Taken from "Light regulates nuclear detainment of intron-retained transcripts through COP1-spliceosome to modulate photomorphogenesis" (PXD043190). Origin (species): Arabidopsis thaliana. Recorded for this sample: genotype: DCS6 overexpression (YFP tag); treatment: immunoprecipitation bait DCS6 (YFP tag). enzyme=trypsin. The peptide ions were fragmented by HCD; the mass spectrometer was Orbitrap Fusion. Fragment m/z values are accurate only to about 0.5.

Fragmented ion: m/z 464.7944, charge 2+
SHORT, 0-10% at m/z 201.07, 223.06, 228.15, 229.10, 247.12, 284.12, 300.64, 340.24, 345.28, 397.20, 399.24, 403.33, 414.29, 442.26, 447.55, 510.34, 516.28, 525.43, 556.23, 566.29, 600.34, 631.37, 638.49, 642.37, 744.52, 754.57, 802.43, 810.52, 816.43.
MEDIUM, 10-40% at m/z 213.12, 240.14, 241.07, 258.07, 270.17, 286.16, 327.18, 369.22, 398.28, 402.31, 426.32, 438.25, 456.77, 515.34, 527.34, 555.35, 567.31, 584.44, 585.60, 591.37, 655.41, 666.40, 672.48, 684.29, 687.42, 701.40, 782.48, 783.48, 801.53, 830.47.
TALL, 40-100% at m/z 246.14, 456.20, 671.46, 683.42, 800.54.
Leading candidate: KEGVLGVVK
Confidence: 99%
Not ruled out: none found
Elemental formula: C42H77N11O12
Theoretical neutral mass: 927.5753 Da
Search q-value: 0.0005
Neutral mass: 927.574 Da
Residues the ladder does not order: G3-V4
Annotated peaks:
y2-H2O: 228.15
b2-H2O: 240.14
y2: 246.14
b2: 258.07
y3: 345.28
b4-NH3: 397.20
y4: 402.31
y4 iso1: 403.33
b4: 414.29
p-H2O^2: 456.20
b5-NH3: 510.34
y5: 515.34
y5 iso1: 516.28
b5: 527.34
b6-H2O: 566.29
b6-NH3: 567.31
b6: 584.44
b6 iso1: 585.60
a7: 655.41
b7-NH3: 666.40
y7: 671.46
y7 iso1: 672.48
b7: 683.42
b7 iso1: 684.29
a8: 754.57
b8: 782.48
y8: 800.54
y8 iso1: 801.53